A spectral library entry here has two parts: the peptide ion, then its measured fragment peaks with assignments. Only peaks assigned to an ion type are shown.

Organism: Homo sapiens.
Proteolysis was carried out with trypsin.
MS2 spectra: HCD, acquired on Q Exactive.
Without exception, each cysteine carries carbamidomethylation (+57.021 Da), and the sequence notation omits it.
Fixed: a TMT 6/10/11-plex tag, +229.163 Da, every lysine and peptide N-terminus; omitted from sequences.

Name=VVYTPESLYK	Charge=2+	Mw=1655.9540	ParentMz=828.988
m/z | Abundance | assignment
136.076 | 8 | Y immonium
230.171 | 100 | intact tag
301.245 | 19 | a1
314.137 | 3 | PES internal
329.239 | 31 | b1
376.277 | 32 | y1
428.308 | 22 | b2
539.341 | 11 | y2
563.379 | 4 | a3
591.372 | 17 | b3
652.423 | 4 | y3
664.425 | 4 | a4
692.419 | 17 | b4
739.458 | 10 | y4
965.554 | 21 | y6
1066.599 | 5 | y7
1229.667 | 7 | y8
1328.732 | 6 | y9
Estimated probability: 0.99

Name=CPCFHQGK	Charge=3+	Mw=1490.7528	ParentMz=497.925
m/z | Abundance | assignment
101.071 | 4 | Q immonium
110.072 | 85 | H immonium
120.081 | 23 | F immonium
230.170 | 100 | intact tag
362.206 | 12 | a1
376.276 | 24 | y1
390.201 | 35 | b1
433.298 | 42 | y2
544.329 | 10 | y3-NH3
561.357 | 24 | y3
619.289 | 11 | a3
647.284 | 25 | b3
698.415 | 5 | y4
766.356 | 16 | a4
794.353 | 16 | b4
Estimated probability: 0.99

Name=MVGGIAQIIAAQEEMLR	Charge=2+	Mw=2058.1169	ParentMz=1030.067
m/z | Abundance | assignment
101.071 | 5 | Q immonium
158.093 | 4 | y1-NH3
175.119 | 28 | y1
200.103 | 6 | AQ internal
230.170 | 100 | intact tag
258.109 | 5 | QE internal
333.216 | 22 | a1
361.211 | 54 | b1
419.243 | 10 | y3
432.287 | 9 | a2
460.279 | 24 | b2
517.304 | 11 | b3
548.285 | 12 | y4
574.323 | 30 | b4
659.415 | 13 | a5
687.406 | 25 | b5
758.445 | 18 | b6
805.386 | 5 | y6
876.422 | 7 | y7
886.503 | 33 | b7
947.464 | 14 | y8
999.586 | 18 | b8
1060.546 | 13 | y9
1112.669 | 11 | b9
1173.636 | 10 | y10
1183.708 | 6 | b10
1254.754 | 6 | b11
1301.689 | 10 | y11
1372.726 | 21 | y12
1485.804 | 4 | y13
1542.836 | 7 | y14
1599.853 | 25 | y15
1698.923 | 17 | y16
Estimated probability: 0.99

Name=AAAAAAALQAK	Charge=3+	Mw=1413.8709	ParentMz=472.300
m/z | Abundance | assignment
101.072 | 8 | Q immonium
143.082 | 1 | AA internal
157.135 | 6 | AL-CO internal
185.129 | 1 | AL internal
214.119 | 1 | AAA internal
230.171 | 28 | intact tag
242.150 | 3 | LQ internal
273.213 | 3 | a1
301.208 | 7 | b1
372.246 | 10 | b2
376.277 | 50 | y1
415.287 | 2 | a3
443.283 | 24 | b3
447.314 | 63 | y2
486.325 | 4 | a4
514.321 | 61 | b4
557.363 | 10 | y3-H2O
558.348 | 25 | y3-NH3
575.374 | 36 | y3
585.358 | 100 | b5
628.399 | 4 | a6
656.395 | 73 | b6
688.457 | 7 | y4
699.432 | 4 | a7
727.432 | 40 | b7
759.493 | 1 | y5
840.515 | 2 | b8
Estimated probability: 0.99